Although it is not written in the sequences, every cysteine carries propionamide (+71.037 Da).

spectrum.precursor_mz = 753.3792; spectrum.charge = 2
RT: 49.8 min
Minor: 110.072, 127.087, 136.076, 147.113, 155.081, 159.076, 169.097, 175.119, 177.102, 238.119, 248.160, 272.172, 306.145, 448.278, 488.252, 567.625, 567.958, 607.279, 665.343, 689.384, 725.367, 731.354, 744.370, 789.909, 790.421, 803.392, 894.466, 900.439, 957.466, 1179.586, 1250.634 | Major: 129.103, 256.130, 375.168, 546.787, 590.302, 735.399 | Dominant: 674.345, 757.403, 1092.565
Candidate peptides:
* SAPASPTHPGLMSPR (prob. 99%)
Formula: C64H104N20O20S | Calculated mass: 1504.7456 Da | Precursor mass error: -1.2 ppm | Matched intensity: 62% | Bond coverage: 8 of 14 | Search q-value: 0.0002 | Protein match: Forkhead box protein K1 (FOXK1, P85037) | Measured neutral mass: 1504.744 Da
Assigned peaks:
imm H: 110.072
PG-CO internal: 127.087
PG internal: 155.081
b_2: 159.076
AP internal: 169.097
y_1: 175.119
b_3-H2O: 238.119
b_3: 256.130
y_2: 272.172
y_10 2+: 546.787
y_11 2+: 590.302
y_13-H2O 2+: 665.343
y_13 2+: 674.345
b_8-H2O: 731.354
prec-H2O 2+: 744.370
y_7: 757.403
y_8: 894.466
y_10: 1092.565
y_11: 1179.586
y_12: 1250.634

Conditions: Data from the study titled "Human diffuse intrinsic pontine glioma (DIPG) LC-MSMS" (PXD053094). This one is from Homo sapiens. Recorded for this sample: material: anti-Flag immunoprecipitate from whole-cell lysate; extract: Flag affinity pull-down, SDS-PAGE gel bands. Digestion: trypsin. Fragmentation: HCD; instrument: Q Exactive HF.